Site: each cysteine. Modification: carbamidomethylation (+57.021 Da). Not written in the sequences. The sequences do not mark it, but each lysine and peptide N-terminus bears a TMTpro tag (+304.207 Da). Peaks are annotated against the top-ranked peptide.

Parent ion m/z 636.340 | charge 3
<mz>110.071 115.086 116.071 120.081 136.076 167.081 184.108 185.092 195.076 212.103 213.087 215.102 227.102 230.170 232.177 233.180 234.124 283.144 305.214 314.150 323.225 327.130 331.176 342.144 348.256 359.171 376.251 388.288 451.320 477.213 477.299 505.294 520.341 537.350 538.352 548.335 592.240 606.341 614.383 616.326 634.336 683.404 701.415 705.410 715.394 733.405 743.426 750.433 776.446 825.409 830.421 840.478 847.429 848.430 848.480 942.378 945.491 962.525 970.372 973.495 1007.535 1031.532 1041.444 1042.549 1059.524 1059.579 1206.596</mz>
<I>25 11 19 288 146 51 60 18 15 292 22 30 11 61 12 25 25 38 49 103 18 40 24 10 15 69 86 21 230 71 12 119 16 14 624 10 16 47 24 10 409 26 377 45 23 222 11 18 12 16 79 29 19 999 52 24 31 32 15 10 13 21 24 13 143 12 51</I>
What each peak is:
451.320,y1 +K
538.352,y2 +S
701.415,y3 +Y
848.480,y4 +F
962.525,y5 +N
1059.579,y6 +P
376.251,b1 +A
505.294,b2 +E
634.336,b3 +E
733.405,b4 +V
848.430,b5 +D
945.491,b6 +P
1059.524,b7 +N
1206.596,b8 +F
520.341,y2-H2O
683.404,y3-H2O
1042.549,y6-NH3
616.326,b3-H2O
715.394,b4-H2O
830.421,b5-H2O
348.256,a1
477.299,a2
606.341,a3
705.410,a4
1031.532,a7
184.108,int PN-CO
185.092,int DP-CO
212.103,int PN
213.087,int DP
215.102,int VD
327.130,int DPN
359.171,int PNF
120.081,imm F
136.076,imm Y
305.214,intact tag
First choice: AEEVDPNFYSK (confidence 99%)
Modifications: only the fixed ones | Monoisotopic mass: 1905.9969 Da | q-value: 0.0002 | Protein match: Regulator of microtubule dynamics protein 1 (Rmdn1, Q4G069) | Residues whose order the peaks leave open: none

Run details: Sample organism: Rattus norvegicus. Sample conditions: material: hippocampus; time: young adult (8 weeks old at start); tmt mix: ethanol gavage and water gavage rats; fraction: 17. The protease here was trypsin. The instrument in this experiment was Q Exactive HF.